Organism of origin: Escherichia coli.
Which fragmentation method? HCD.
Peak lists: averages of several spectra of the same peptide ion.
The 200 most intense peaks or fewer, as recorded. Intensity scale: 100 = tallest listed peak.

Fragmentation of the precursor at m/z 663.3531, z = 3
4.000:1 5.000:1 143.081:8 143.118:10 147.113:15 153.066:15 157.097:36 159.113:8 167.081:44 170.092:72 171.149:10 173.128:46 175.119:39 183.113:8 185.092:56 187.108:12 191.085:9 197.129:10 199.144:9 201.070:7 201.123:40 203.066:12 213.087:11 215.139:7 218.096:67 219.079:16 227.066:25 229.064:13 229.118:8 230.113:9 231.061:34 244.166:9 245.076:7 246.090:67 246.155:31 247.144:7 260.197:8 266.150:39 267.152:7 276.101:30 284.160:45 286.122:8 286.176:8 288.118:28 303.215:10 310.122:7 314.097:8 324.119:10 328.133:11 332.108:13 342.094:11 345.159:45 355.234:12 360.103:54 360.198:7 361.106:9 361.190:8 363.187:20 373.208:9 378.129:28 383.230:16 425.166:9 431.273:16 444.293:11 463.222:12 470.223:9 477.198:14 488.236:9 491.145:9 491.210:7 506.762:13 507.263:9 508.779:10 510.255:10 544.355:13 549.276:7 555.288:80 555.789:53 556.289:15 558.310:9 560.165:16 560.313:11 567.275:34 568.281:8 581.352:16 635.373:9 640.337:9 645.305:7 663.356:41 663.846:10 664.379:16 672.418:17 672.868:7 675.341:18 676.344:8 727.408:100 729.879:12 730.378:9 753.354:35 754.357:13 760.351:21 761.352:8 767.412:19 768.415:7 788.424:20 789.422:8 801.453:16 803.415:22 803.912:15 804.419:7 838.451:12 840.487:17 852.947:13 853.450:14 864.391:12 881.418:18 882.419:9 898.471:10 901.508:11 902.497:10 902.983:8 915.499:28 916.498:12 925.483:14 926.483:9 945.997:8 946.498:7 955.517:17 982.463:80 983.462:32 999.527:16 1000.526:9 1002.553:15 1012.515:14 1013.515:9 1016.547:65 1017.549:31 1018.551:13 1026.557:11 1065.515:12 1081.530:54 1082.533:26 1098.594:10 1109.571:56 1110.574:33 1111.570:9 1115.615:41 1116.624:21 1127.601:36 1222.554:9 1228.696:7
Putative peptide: PSVVFDDIVTNEQIQKR (almost certain, 99%)
Intensity explained: 30%; Species: Escherichia coli
Assignments: y8 at 1016.547; b2 at 185.092; b3 at 284.160; b2-H2O at 167.081; parent+++ at 663.356; y9 at 1115.615; b3-H2O at 266.150; y1 at 175.119; a2 at 157.097; y8 iso1 at 1017.549; internal-FDD at 378.129; y7 at 915.499; y13++ at 803.415; y9 iso1 at 1116.624; b7 at 760.351; y5 at 672.418; y3 at 431.273; y8-NH3 at 999.527; b4 at 383.230; y6 at 801.453; y13++ iso1 at 803.912; y14++ iso1 at 853.450; internal-VFDD at 477.198; y14++ at 852.947; y4 at 544.355; y8 iso2 at 1018.551; y7 iso1 at 916.498; a4 at 355.234; y12++ at 729.879; y9-NH3 at 1098.594; y7-NH3 at 898.471; y8++ at 508.779; y2 at 303.215; y12++ iso1 at 730.378; y9++ at 558.310; y8-NH3 iso1 at 1000.526; b7 iso1 at 761.352; y16++ at 945.997; internal-SVV at 286.176; internal-FDDI at 491.210; y13++ iso2 at 804.419; b3-H2O iso1 at 267.152; y16++ iso1 at 946.498; y10 at 1228.696